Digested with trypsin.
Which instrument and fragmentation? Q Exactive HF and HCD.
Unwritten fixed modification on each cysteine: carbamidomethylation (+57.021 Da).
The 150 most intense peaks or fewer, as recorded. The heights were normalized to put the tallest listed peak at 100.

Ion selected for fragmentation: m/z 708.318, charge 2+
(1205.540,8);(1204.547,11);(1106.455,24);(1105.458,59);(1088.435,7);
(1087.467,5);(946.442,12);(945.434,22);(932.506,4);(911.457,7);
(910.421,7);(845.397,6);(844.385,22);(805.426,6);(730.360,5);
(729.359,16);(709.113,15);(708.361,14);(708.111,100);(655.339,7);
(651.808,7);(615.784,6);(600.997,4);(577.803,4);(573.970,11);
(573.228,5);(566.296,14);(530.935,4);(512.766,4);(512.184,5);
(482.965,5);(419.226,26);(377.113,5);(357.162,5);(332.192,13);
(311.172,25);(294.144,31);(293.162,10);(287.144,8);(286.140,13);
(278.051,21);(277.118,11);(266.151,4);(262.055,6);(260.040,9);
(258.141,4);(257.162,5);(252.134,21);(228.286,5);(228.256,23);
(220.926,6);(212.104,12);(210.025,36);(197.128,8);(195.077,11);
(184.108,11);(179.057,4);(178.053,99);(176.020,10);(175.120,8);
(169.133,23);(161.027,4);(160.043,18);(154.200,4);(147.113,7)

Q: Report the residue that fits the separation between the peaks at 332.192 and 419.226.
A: Peak-to-peak difference 87.034; matches serine (S), residue mass 87.032.

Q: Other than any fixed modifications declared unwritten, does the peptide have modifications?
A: Modifications to report: none.

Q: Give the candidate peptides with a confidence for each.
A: NPVCTDYFSGQK
Confidence: high, 99%

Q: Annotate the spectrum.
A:
- 147.113: y1
- 169.133: internal-PV-CO
- 184.108: a2
- 195.077: b2-NH3
- 197.128: internal-PV
- 212.104: b2
- 257.162: y2-H2O
- 293.162: b3-H2O
- 294.144: b3-NH3
- 311.172: b3
- 332.192: y3
- 357.162: internal-PVC
- 377.113: internal-CTD
- 419.226: y4
- 566.296: y5
- 729.359: y6
- 730.360: y6 isotope
- 844.385: y7
- 945.434: y8
- 946.442: y8 isotope
- 1088.435: y9-NH3
- 1105.458: y9
- 1106.455: y9 isotope

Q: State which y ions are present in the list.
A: y1, y3, y4, y5, y6, y7, y8 and y9.

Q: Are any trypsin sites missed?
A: None.